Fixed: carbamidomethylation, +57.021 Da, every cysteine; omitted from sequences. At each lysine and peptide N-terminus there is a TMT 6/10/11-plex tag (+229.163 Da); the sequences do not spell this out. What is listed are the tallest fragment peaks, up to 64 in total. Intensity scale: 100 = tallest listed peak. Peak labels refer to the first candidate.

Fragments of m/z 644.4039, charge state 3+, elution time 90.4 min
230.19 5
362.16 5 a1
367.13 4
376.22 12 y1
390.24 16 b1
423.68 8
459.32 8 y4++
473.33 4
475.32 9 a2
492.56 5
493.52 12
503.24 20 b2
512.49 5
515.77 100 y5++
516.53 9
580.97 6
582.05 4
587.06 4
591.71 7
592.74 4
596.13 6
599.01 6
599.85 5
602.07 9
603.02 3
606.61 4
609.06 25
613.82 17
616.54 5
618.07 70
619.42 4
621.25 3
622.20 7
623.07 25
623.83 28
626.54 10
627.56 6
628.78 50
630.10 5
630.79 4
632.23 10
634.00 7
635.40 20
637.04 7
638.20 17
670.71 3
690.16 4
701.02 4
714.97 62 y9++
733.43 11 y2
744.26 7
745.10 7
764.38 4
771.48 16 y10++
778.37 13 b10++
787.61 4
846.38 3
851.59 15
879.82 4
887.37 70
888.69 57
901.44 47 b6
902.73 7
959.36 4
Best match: CIPVSDLALKK
Probability correct: 99%
Modified residues: only the fixed ones | Molecular formula: C79[13C]12H158N17[15N]3O22S | Calculated mass: 1930.1894 Da | Precursor mass error: +0.2 ppm | Share of listed intensity explained: 34% | Cleavages seen: 6 of 10 | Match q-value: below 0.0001 | Source protein: Solute carrier family 49 member 4 (Slc49a4, Q8BFQ6) | Taxon: Mus musculus | Order taken from the database: P3-D6, A8-L9

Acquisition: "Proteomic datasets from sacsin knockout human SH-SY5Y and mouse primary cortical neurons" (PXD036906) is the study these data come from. The sample was taken from Mus musculus. Enzymatic digestion was performed using trypsin. Acquired with CID fragmentation. Fragment masses are of low resolution, good to about 0.5 m/z.